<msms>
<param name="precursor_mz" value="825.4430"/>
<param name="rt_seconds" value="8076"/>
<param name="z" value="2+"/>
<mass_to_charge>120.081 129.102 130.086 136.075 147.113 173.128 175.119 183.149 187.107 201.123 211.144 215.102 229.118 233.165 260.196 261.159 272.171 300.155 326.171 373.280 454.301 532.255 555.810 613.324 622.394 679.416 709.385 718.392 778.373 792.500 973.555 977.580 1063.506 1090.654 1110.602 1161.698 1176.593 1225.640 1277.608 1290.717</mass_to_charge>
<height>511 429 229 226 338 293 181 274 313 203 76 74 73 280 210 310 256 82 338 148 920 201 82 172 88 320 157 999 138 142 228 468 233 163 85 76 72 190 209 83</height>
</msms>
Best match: DVPIDHSDLVADLLK (secure, 98%)
Elemental formula: C73H120N18O25
Species: Mus musculus
Identified fragments: [(147.113, "y1 +K"), (260.196, "y2 +L"), (373.280, "y3 +L"), (973.555, "y9"), (555.810, "y10²⁺ +H"), (1225.640, "y11 +D"), (613.324, "y11²⁺"), (718.392, "y13²⁺ +PI"), (215.102, "b2 +DV"), (1277.608, "b12"), (129.102, "y1-H2O"), (130.086, "y1-NH3"), (709.385, "y13-H2O²⁺"), (187.107, "a2"), (300.155, "int. ADL"), (326.171, "int. PID")]
Likely co-fragmented peptide: LFVEALGQIGPAPPLK/2 at m/z 825.48, with b2 261.159, y4 454.301, y6 622.394, y7 679.416, y8 792.500, y10 977.580, y11 1090.654, y12 1161.698

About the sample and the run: Taxonomy: Mus musculus. Recorded for this sample: material: whole brain; genotype: microglia-specific Grb2 knockout (Cx3cr1-Cre Grb2 fl/fl); health: hydrocephalus. The protease used was trypsin. Fragmentation was carried out by HCD, with Q Exactive Plus as the instrument.